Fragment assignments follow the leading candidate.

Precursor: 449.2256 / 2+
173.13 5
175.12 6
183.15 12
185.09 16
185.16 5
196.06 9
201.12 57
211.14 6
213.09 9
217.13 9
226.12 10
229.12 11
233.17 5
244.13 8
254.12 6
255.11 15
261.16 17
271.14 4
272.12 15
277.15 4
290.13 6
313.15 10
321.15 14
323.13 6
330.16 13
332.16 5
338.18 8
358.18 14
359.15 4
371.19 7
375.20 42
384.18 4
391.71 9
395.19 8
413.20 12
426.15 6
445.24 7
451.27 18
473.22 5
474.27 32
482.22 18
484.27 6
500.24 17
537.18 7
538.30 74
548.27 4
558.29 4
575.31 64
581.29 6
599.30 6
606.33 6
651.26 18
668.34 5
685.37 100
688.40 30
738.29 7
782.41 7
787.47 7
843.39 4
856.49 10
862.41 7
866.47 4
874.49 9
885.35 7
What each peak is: 175.12 y1, 338.18 y2, 451.27 y3, 538.30 y4, 685.37 y5, 782.41 y6, 391.71 y6 2+, 213.09 b2, 321.15 y2-NH3, 668.34 y5-NH3, 185.09 a2, 332.16 a3
Proposed peptide: DPFSLYR (confidence 0.99)
Elemental formula: C42H60N10O12; Precursor error: -2.9 ppm; Bonds covered: 6 of 6; Neutral mass: 896.437 Da; Peptide ends: one end was not made by the enzyme; Order taken from the database: none

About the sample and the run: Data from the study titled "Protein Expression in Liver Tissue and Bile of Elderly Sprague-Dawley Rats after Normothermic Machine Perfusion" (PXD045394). Biological source: Rattus norvegicus. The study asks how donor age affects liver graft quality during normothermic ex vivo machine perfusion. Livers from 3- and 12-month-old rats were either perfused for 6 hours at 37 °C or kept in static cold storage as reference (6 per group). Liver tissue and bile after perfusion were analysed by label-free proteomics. The proteins underwent trypsin digestion. The instrument in this experiment was impact II.